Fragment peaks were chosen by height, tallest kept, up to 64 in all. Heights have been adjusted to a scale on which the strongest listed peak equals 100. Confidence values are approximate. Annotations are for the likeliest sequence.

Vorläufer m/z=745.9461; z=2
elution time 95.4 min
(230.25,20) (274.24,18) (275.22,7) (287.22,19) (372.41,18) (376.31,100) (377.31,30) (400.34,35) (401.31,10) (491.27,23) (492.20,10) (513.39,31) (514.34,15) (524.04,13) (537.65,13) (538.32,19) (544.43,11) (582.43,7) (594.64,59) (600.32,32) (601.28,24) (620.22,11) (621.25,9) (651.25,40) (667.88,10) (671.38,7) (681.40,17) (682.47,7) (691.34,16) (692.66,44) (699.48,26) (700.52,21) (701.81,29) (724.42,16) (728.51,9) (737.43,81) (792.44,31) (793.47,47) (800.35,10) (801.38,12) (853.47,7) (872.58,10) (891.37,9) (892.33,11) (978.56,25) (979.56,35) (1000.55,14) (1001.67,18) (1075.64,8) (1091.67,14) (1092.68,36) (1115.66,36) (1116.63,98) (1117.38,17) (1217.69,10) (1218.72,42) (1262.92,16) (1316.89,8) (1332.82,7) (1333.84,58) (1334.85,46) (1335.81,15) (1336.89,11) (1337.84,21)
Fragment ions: 376.31 is y1 | 491.27 is y2 | 620.22 is y3 | 691.34 is y4 | 792.44 is y5 | 978.56 is y7 | 1091.67 is y8 | 287.22 is b1 | 400.34 is b2 | 513.39 is b3 | 600.32 is b4 | 699.48 is b5 | 1000.55 is b8 | 1115.66 is b9 | 582.43 is b4-H2O | 681.40 is b5-H2O | 853.47 is b7-H2O | 372.41 is a2 | 671.38 is a5 | 737.43 is precursor-H2O^2 | 377.31 is y1 M+1 | 401.31 is b2 M+1 | 492.20 is y2 M+1
Top candidate: (tmt)-GILSVTAEDK(tmt) (prob. 0.99)
Chemical formula: C60[13C]8H117N13[15N]2O21
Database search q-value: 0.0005
Protein match: Luminal-binding protein 4 (PAPYR_3039, A0ABQ8UTB7)
Species: Paratrimastix pyriformis

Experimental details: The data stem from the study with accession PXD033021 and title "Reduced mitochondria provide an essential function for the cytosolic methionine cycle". The sample was sourced from Paratrimastix pyriformis. Experimental condition: material: cells; tmt channels: differential centrifugation subcellular fractions (LOPIT). Proteins were subjected to digestion with trypsin. Recorded with CID fragmentation (instrument: Orbitrap Fusion). Low-resolution MS/MS; allow 0.5 m/z on fragment masses.